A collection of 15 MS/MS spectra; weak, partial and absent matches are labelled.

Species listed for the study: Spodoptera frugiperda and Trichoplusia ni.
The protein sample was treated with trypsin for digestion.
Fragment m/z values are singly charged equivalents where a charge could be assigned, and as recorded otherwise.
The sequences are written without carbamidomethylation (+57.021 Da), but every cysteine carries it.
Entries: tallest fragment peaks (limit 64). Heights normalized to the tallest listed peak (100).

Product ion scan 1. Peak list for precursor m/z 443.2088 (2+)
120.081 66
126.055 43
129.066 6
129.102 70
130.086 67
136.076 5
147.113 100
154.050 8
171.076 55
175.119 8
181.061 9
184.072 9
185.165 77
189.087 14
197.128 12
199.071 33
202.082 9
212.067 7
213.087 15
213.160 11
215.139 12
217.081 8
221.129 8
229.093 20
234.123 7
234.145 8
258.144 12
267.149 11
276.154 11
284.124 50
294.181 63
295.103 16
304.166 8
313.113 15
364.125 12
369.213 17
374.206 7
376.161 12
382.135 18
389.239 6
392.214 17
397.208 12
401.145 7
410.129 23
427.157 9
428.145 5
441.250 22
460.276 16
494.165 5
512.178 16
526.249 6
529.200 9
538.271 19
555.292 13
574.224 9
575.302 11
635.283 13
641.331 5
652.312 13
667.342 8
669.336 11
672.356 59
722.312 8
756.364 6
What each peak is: 147.113 = y1 +K | 294.181 = y2 +F | 441.250 = y3 +F | 555.292 = y4 +N | 669.336 = y5 +N | 756.364 = y6 +S | 217.081 = b2 +ES | 129.102 = y1-18 | 130.086 = y1-17 | 652.312 = y5-17 | 199.071 = b2-18 | 313.113 = b3-18 | 427.157 = b4-18 | 428.145 = b4-17 | 574.224 = b5-18 | 189.087 = a2 | 376.161 = int NNF | 120.081 = F immonium
First choice: ESNNFFK
How sure: high, 98%
Matched intensity: 42%

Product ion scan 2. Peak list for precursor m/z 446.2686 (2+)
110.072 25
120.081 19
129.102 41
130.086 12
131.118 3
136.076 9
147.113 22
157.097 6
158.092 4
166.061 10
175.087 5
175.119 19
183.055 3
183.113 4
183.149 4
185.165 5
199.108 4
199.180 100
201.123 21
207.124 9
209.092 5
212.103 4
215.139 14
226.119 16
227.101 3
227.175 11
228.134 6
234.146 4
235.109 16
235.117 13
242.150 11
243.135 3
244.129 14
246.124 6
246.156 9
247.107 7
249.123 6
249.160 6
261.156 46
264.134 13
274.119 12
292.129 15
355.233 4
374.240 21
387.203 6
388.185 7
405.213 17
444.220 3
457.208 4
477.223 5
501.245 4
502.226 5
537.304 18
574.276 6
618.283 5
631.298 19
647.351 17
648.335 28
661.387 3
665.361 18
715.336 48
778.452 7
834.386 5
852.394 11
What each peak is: 147.113 = y1 +K | 261.156 = y2 +N | 374.240 = y3 +L | 537.304 = y4 +Y | 665.361 = y5 +Q | 778.452 = y6 +I | 227.175 = b2 +LI | 355.233 = b3 +Q | 129.102 = y1-18 | 130.086 = y1-17 | 244.129 = y2-17 | 648.335 = y5-17 | 199.180 = a2 | 405.213 = int IQY | 136.076 = Y immonium
First choice: LIQYLNK
How sure: fairly high, 90%
Alternatives: IIQYLNK (very low, 5%)
These differ only by I and L, which have the same mass.
Matched intensity: 45%

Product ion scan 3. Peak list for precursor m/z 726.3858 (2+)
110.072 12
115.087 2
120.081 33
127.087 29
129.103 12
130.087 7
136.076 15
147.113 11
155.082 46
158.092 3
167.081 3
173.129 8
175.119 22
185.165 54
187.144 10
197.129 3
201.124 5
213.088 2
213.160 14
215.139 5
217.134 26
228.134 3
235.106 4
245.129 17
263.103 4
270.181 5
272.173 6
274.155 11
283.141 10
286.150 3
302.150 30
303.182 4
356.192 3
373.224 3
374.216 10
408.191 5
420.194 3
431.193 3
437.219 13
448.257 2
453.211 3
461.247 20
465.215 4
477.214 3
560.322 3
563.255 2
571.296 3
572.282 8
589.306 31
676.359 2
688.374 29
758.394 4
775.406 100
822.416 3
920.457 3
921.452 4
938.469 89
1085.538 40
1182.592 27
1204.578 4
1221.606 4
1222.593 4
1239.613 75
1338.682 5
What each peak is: none made
First choice: no peptide assigned

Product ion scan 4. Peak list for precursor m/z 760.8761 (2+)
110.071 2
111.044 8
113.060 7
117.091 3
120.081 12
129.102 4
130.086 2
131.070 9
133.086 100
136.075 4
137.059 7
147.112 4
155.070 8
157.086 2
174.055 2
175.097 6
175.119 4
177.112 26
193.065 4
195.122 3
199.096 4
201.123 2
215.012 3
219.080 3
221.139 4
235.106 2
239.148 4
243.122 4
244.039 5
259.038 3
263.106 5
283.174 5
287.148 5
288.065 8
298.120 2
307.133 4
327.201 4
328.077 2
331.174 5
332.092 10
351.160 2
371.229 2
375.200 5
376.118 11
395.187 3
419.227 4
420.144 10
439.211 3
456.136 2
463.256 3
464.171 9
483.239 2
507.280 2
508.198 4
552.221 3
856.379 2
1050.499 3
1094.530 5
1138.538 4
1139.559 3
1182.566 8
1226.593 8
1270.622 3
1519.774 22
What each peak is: none made
First choice: unassigned

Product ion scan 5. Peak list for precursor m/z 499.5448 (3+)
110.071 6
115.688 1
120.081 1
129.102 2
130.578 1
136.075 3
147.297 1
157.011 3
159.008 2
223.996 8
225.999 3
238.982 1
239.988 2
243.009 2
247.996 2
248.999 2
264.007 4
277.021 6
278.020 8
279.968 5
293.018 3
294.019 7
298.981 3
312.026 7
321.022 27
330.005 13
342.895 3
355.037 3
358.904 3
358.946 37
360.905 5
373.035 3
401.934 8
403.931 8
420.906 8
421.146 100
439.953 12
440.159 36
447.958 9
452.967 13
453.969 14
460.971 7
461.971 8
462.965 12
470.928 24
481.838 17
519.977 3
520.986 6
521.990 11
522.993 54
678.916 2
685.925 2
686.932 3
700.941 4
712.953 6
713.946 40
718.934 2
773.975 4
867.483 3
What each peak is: 129.102 = y1-18 | 120.081 = F immonium
First choice: EFEDGGDEKNNDK
How sure: low, 60%

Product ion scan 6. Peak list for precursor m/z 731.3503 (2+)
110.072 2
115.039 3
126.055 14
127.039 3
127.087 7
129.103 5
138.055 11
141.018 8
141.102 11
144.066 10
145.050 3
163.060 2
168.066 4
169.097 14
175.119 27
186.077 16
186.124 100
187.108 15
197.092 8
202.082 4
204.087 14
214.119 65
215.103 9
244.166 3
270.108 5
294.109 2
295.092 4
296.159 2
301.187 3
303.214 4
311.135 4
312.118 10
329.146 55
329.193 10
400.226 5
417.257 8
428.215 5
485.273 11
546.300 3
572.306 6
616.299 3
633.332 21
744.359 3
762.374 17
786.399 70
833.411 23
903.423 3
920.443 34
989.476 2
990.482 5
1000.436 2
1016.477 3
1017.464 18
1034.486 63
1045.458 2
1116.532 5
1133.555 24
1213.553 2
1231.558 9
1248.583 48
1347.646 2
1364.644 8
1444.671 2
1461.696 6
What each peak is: none made
First choice: no peptide assigned

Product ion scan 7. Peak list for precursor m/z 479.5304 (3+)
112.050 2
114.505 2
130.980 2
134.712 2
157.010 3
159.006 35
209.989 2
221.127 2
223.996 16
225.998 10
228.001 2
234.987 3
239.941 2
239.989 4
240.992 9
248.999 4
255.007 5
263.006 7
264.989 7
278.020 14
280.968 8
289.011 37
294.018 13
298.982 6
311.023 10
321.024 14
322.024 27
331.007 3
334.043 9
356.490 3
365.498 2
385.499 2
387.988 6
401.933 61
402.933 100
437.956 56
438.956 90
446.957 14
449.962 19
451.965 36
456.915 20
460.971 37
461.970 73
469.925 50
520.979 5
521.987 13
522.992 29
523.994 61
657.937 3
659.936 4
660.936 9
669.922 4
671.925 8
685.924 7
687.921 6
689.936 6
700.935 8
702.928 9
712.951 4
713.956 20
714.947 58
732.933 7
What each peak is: none made
First choice: unknown

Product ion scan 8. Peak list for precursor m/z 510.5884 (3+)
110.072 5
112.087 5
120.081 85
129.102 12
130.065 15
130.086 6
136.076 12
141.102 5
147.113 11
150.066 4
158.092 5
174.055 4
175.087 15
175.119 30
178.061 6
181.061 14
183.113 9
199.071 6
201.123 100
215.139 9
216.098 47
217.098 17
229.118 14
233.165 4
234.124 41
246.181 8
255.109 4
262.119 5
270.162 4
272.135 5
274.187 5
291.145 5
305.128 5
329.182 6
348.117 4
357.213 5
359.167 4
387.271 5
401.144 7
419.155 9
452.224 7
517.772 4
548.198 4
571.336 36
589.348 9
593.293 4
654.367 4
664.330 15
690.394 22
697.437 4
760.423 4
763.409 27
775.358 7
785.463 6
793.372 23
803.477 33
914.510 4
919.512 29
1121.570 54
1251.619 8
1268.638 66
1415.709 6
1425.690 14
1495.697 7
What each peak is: 175.119 = y1 +R | 452.224 = y3 +YN | 763.409 = y6 +PTL | 919.512 = y7 +R | 517.772 = y8(2+) +D | 1121.570 = y9 +S | 1268.638 = y10 +F | 1415.709 = y11 +F | 262.119 = b2 +NF | 158.092 = y1-17 | 272.135 = y2-17 | 1251.619 = y10-17 | 234.124 = a2 | 359.167 = int SDR | 112.087 = R-17 immonium | 120.081 = F immonium | 136.076 = Y immonium
First choice: NFFSDRPTLYNR
How sure: high, 99%
Matched intensity: 41%; From protein: SFRICE_014899 (LOC118269838, A0A2H1V1H3)

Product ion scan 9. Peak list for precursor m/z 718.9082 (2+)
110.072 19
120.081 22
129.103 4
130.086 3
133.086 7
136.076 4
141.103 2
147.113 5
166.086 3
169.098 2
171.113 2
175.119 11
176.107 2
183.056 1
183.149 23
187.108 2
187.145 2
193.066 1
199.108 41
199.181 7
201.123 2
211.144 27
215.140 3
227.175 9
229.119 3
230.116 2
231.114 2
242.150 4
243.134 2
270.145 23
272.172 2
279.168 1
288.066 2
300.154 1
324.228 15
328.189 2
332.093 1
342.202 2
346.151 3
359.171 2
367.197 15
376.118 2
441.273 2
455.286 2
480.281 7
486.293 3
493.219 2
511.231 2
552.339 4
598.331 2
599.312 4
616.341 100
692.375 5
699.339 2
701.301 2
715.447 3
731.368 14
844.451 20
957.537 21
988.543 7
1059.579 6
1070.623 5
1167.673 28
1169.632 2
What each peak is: 147.113 = y1 +K | 367.197 = y3 +GY | 480.281 = y4 +I | 957.537 = b9 | 1070.623 = b10 +I | 129.103 = y1-18 | 130.086 = y1-17 | 136.076 = Y immonium
First choice: KISDLKTNGIGYK
How sure: low, 45%

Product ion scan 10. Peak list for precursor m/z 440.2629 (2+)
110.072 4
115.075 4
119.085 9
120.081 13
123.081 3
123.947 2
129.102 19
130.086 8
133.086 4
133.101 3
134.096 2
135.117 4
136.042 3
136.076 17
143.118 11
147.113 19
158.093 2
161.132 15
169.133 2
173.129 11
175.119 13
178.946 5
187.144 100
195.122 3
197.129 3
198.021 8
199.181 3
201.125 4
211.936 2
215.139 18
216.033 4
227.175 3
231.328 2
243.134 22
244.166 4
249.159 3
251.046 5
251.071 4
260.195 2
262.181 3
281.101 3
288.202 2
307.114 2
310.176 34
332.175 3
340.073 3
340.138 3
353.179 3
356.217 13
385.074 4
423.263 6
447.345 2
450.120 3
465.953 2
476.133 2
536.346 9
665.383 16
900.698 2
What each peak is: none made
First choice: not identified

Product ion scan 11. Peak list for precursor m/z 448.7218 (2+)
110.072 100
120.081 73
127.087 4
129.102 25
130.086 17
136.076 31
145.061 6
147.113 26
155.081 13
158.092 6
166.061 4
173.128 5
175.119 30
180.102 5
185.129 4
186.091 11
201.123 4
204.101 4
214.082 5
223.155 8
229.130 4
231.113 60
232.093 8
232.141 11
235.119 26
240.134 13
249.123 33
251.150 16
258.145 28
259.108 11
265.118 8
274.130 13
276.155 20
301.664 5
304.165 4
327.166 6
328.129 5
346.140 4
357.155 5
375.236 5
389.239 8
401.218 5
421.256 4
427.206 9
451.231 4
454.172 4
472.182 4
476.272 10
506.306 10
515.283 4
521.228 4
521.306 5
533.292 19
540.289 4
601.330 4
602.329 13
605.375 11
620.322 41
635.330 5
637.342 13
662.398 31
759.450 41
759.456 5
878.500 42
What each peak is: 147.113 = y1 +K | 276.155 = y2 +E | 389.239 = y3 +I | 476.272 = y4 +S | 533.292 = y5 +G | 620.322 = y6 +S | 129.102 = y1-18 | 130.086 = y1-17 | 258.145 = y2-18 | 515.283 = y5-18 | 301.664 = y6-18(2+) | 259.108 = b2-18 | 346.140 = b3-18 | 249.123 = a2 | 214.082 = int SGS-18 | 232.093 = int SGS | 120.081 = F immonium
First choice: EFSGSIEK
How sure: high, 99%
Matched intensity: 35%

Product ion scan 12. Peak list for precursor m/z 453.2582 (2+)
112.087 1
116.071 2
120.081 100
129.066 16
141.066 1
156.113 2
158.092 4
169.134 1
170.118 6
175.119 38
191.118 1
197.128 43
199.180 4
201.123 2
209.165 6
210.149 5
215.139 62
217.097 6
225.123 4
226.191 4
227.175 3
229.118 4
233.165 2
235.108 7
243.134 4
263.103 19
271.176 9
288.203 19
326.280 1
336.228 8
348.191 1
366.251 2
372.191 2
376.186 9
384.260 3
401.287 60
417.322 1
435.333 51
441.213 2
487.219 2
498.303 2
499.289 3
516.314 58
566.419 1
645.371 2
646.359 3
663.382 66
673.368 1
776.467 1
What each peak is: none made
First choice: unassigned

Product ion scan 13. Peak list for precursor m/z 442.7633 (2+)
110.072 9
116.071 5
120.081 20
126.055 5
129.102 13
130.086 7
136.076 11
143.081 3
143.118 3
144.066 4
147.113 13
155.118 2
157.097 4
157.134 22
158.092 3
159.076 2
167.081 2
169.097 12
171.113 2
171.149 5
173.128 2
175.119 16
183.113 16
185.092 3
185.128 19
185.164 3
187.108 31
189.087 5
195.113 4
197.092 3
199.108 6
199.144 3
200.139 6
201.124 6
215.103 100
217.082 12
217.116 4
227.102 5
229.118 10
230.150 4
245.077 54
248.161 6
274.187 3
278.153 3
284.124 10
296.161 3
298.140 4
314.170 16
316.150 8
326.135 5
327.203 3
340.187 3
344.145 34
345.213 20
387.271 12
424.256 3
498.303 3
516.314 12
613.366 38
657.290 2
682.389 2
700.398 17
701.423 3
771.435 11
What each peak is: 175.119 = y1 +R | 274.187 = y2 +V | 387.271 = y3 +L | 516.314 = y4 +E | 613.366 = y5 +P | 700.398 = y6 +S | 771.435 = y7 +A | 185.128 = b2 +LA | 158.092 = y1-17 | 498.303 = y4-18 | 682.389 = y6-18 | 157.134 = a2 | 340.187 = int PEL
First choice: LASPELVR
How sure: high, 99%
Matched intensity: 24%

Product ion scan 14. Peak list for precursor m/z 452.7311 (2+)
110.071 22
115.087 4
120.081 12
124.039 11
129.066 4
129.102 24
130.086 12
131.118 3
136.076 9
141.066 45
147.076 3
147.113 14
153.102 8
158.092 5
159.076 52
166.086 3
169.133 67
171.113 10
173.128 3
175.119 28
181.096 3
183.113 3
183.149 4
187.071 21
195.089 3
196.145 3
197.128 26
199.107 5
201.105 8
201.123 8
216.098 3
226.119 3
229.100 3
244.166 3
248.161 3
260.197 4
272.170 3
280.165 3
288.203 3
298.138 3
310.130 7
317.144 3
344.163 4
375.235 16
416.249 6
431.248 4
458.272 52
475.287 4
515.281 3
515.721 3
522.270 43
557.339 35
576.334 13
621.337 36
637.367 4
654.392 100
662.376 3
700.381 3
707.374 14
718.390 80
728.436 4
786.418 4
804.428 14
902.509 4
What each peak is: 175.119 = y1 +R | 288.203 = y2 +I | 375.235 = y3 +S | 522.270 = y4 +M[+15.9949] | 621.337 = y5 +V | 718.390 = y6 +P | 187.071 = b2 +GE | 158.092 = y1-17 | 458.272 = y4-64 | 557.339 = y5-64 | 654.392 = y6-64 | 700.381 = y6-18 | 159.076 = a2 | 344.163 = int PVM[+15.9949]
First choice: GEPVM[+15.9949]SIR
How sure: high, 98%
Matched intensity: 52%

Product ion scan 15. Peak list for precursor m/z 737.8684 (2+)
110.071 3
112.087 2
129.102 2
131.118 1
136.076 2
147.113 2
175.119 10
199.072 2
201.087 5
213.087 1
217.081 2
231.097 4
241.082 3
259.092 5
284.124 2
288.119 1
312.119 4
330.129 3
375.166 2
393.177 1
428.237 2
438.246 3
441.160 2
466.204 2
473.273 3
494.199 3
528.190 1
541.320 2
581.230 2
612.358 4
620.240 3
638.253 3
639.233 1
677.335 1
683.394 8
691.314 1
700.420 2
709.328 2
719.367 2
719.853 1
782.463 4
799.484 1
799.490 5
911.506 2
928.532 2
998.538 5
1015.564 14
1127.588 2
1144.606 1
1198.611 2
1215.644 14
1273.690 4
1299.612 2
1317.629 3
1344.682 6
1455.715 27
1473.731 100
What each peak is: none made
First choice: unassigned